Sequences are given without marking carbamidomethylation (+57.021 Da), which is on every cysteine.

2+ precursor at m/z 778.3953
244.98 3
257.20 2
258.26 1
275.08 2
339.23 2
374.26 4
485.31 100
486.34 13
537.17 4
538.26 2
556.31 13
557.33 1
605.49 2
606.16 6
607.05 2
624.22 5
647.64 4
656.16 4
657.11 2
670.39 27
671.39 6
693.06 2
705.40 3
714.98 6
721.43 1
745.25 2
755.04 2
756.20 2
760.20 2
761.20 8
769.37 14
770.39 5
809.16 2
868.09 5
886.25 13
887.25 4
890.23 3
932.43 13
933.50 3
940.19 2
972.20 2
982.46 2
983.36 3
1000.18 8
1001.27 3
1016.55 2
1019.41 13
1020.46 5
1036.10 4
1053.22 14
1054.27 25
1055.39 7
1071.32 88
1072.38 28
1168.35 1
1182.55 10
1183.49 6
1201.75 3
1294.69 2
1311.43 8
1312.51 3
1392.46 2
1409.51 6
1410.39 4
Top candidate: MIEYSYVNAPLQK, 99%
Modifications: none | Molecular formula: C71H110N16O21S | Calculated monoisotopic mass: 1554.7752 Da | Mass error: +0.5 ppm | Share of listed intensity explained: 84% | Observed mass: 1554.776 Da | Order not shown by the fragments: M1-I2, Y6-V7, P10-L11
Matched peaks:
244.98 3 b2
257.20 2 y2-H2O
258.26 1 ?
275.08 2 y2
339.23 2 ?
374.26 4 b3
485.31 100 y4
486.34 13 y4 13C
537.17 4 b4
538.26 2 ?
556.31 13 y5
557.33 1 y5 13C
605.49 2 ?
606.16 6 b5-H2O
607.05 2 b5-H2O 13C
624.22 5 b5
647.64 4 ?
656.16 4 y11²⁺
657.11 2 ?
670.39 27 y6
671.39 6 y6 13C
693.06 2 ?
705.40 3 ?
714.98 6 ?
721.43 1 ?
745.25 2 ?
755.04 2 ?
756.20 2 ?
760.20 2 ?
761.20 8 ?
769.37 14 ?
770.39 5 ?
809.16 2 ?
868.09 5 ?
886.25 13 b7
887.25 4 b7 13C
890.23 3 ?
932.43 13 y8
933.50 3 y8 13C
940.19 2 ?
972.20 2 ?
982.46 2 ?
983.36 3 b8-NH3
1000.18 8 b8
1001.27 3 b8 13C
1016.55 2 ?
1019.41 13 y9
1020.46 5 y9 13C
1036.10 4 ?
1053.22 14 b9-H2O
1054.27 25 b9-NH3
1055.39 7 b9-NH3 13C
1071.32 88 b9
1072.38 28 b9 13C
1168.35 1 ?
1182.55 10 y10
1183.49 6 y10 13C
1201.75 3 ?
1294.69 2 ?
1311.43 8 y11
1312.51 3 y11 13C
1392.46 2 b12-NH3
1409.51 6 b12
1410.39 4 b12 13C

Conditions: Sampled organism(s): Oryza sativa. Experimental condition: material: undifferentiated cultured cells; extract: tryptic digest. Digested with trypsin. MS instrument: LTQ Orbitrap. Fragment tolerance: 0.5 m/z.